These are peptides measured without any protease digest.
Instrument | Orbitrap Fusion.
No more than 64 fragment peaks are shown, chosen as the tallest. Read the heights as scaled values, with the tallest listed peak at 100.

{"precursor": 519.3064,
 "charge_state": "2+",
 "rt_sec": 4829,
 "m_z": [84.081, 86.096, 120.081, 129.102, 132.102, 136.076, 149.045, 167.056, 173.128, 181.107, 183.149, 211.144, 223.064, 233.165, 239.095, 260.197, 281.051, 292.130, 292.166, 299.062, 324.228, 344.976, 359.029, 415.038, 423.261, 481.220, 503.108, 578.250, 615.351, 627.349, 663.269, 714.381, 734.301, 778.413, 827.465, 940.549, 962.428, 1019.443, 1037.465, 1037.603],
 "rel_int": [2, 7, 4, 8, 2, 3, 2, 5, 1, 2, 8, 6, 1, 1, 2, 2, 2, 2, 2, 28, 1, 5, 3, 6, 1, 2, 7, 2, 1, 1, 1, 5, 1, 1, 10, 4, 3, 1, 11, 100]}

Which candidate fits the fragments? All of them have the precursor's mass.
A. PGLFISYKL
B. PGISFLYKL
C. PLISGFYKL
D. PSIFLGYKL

Option C.

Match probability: 0.99
Peak annotations: 132.102 [y1]; 260.197 [y2]; 423.261 [y3]; 627.349 [y5]; 714.381 [y6]; 827.465 [y7]; 940.549 [y8]; 211.144 [b2]; 324.228 [b3]; 615.351 [b6]; 778.413 [b7]; 183.149 [a2]; 1037.603 [prec]; 292.130 [internal-SGF]; 84.081 [K-NH3 immonium]; 86.096 [L/I immonium]; 120.081 [F immonium]; 136.076 [Y immonium]